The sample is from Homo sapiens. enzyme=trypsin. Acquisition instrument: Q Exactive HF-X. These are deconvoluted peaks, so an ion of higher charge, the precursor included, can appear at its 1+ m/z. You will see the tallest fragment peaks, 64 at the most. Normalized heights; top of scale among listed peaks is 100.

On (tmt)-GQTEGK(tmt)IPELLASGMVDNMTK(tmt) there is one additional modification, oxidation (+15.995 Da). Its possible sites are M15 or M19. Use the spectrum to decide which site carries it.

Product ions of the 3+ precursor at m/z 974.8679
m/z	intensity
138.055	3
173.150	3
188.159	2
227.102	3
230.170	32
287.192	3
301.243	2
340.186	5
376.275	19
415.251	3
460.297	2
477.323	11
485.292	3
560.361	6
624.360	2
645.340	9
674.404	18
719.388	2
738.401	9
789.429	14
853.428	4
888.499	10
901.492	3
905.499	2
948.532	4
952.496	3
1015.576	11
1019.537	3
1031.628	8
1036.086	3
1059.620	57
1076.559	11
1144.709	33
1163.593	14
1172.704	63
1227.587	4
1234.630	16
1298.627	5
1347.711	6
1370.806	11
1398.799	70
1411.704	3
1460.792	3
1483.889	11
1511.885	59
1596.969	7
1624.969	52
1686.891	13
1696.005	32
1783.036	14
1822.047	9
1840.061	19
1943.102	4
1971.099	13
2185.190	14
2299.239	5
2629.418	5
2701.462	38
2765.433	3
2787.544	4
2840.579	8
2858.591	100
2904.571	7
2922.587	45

The peptide is (tmt)-GQTEGK(tmt)IPELLASGMVDNM(ox)TK(tmt), with the modification on M19. Supporting ion data: y4 at 738.401, b15 at 1971.099 and b17 at 2185.190. Fit: M19, not M15.

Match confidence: secure
Peak identities:
1398.799: b9
1172.704: b7
1511.885: b10
1059.620: b6
1624.969: b11
2922.587: precursor
1144.709: a7
230.170: whole tag
1696.005: b12
376.275: y1
1840.061: b14
674.404: y4-CH4SO
1234.630: y10-CH4SO
1163.593: y9-CH4SO
789.429: y5-CH4SO
1783.036: b13
2185.190: b17
1971.099: b15
1686.891: y14-CH4SO
477.323: y2
1483.889: a10
1370.806: a9
1076.559: y8-CH4SO
888.499: y6-CH4SO
645.340: b4
738.401: y4
1822.047: b14-H2O
1031.628: a6
1596.969: a11
1347.711: y11-CH4SO
560.361: y3-CH4SO
340.186: internal IPE
2299.239: b18
1298.627: y10
853.428: y5
1943.102: a15
1227.587: y9
415.251: b2
1460.792: y12-CH4SO
287.192: b1
227.102: internal PE
1019.537: y7-CH4SO
952.496: y6
1411.704: y11
460.297: y2-NH3
624.360: y3